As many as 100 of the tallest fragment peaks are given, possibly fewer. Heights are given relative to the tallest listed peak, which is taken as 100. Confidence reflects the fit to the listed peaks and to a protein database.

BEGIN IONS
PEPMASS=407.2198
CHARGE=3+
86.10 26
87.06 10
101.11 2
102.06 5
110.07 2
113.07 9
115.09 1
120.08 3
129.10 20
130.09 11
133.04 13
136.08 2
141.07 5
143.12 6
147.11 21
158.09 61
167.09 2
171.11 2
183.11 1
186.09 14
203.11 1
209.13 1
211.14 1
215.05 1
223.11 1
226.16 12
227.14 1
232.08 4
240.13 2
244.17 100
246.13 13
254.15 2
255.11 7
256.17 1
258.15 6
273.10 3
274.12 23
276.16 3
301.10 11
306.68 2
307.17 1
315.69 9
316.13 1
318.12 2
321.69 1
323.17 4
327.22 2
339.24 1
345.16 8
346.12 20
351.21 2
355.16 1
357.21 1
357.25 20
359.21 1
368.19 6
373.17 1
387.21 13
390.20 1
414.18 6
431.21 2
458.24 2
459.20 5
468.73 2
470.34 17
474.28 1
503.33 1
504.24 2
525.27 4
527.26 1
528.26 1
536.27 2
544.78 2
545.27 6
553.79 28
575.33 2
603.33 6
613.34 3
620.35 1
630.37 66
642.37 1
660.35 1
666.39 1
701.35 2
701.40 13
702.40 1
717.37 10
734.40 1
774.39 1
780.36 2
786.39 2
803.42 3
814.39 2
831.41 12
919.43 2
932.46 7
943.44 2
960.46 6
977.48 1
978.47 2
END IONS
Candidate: LKFT[Phospho]N[Deamidated]FKIK
Assignment confidence: 98%
Mods: phosphorylation on T4 and deamidation on N5
Monoisotopic mass: 1218.6414 Da
Explained intensity: 21%
Bonds covered: 5 of 8
Measured neutral mass: 1218.638 Da
Residues whose order the peaks leave open: T4-K7
What each peak is:
147.11	y1
831.41	y6
978.47	y7
553.79	y8^2+
960.46	b7
129.10	y1-H2O
130.09	y1-NH3
814.39	y6-NH3
544.78	y8-H2O^2+
545.27	y8-NH3^2+
734.40	b6-H3PO4
943.44	b7-NH3
932.46	a7
86.10	immonium L/I
101.11	immonium K
120.08	immonium F

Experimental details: Origin (species): Borreliella burgdorferi. Recorded for this sample: run type: fraction series; strain: B31-5A4; extract: total proteome, high pH reversed-phase fractionation; fraction: fraction 1.